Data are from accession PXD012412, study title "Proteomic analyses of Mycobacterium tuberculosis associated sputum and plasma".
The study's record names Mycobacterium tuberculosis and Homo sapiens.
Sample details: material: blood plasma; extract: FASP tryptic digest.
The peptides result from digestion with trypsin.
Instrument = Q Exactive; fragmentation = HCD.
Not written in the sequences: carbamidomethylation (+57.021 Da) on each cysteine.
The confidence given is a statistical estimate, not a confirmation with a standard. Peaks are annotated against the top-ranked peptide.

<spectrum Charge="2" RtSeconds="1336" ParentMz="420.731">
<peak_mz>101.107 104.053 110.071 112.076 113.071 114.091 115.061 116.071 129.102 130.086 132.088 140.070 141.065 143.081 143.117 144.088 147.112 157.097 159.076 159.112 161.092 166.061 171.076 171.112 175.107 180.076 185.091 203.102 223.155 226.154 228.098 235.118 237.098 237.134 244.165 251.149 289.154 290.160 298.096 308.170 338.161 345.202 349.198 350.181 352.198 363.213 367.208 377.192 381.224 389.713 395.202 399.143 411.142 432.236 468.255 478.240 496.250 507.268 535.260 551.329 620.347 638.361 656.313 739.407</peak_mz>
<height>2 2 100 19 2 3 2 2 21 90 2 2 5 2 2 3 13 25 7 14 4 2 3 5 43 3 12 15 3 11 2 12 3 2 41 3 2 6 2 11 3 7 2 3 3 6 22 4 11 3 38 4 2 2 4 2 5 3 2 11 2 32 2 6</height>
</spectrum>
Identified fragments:
147.112 y1
244.165 y2
381.224 y3
551.329 y5
638.361 y6
739.407 y7
203.102 b2
129.102 y1-H2O
130.086 y1-NH3
226.154 y2-H2O
363.213 y3-H2O
620.347 y6-H2O
185.091 b2-H2O
175.107 a2
143.117 int(GI-CO)
171.112 int(GI)
223.155 int(IH-CO)
235.118 int(HP)
251.149 int(IH)
308.170 int(GIH)
395.202 int(SGIH)
101.107 imm K
110.071 imm H
Leading candidate: TTSGIHPK
P(correct): 0.99
Molecular formula: C36H61N11O12; Calculated monoisotopic mass: 839.4501 Da; Bond coverage: 6 of 7; Order not fixed by the main ion series: G4-I5